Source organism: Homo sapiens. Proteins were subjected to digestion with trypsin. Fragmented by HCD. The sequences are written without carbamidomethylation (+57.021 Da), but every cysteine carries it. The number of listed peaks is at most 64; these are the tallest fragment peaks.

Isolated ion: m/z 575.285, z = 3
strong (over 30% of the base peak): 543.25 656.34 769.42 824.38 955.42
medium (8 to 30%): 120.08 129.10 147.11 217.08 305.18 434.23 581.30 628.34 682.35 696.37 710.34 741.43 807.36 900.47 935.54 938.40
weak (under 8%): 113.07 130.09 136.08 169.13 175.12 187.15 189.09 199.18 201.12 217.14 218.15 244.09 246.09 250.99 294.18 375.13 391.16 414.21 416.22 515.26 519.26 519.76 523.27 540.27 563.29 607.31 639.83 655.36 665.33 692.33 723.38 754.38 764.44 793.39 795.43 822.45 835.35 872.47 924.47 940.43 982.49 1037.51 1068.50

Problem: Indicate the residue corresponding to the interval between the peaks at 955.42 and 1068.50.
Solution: The gap amounts to 113.08; the matching residue is leucine or isoleucine (L/I) at residue mass 113.08.

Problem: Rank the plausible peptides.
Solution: {"RGEAQ[Deamidated]LLMNEFESAK": 0.99}

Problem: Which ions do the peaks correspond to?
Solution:
m/z 147.11: y1
m/z 218.15: y2
m/z 305.18: y3
m/z 434.23: y4
m/z 581.30: y5
m/z 710.34: y6
m/z 824.38: y7
m/z 955.42: y8
m/z 1068.50: y9
m/z 414.21: b4
m/z 543.25: b5
m/z 656.34: b6
m/z 769.42: b7
m/z 900.47: b8
m/z 129.10: y1-H2O
m/z 130.09: y1-NH3
m/z 201.12: y2-NH3
m/z 416.22: y4-H2O
m/z 563.29: y5-H2O
m/z 692.33: y6-H2O
m/z 807.36: y7-NH3
m/z 938.40: y8-NH3
m/z 515.26: a5
m/z 628.34: a6
m/z 741.43: a7
m/z 872.47: a8
m/z 189.09: int(ES-CO)
m/z 217.08: int(ES)
m/z 244.09: int(NE)
m/z 246.09: int(MN)
m/z 375.13: int(MNE)
m/z 391.16: int(NEF)
m/z 120.08: imm(F)

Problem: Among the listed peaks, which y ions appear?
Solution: y1, y2, y3, y4, y5, y6, y7, y8 and y9.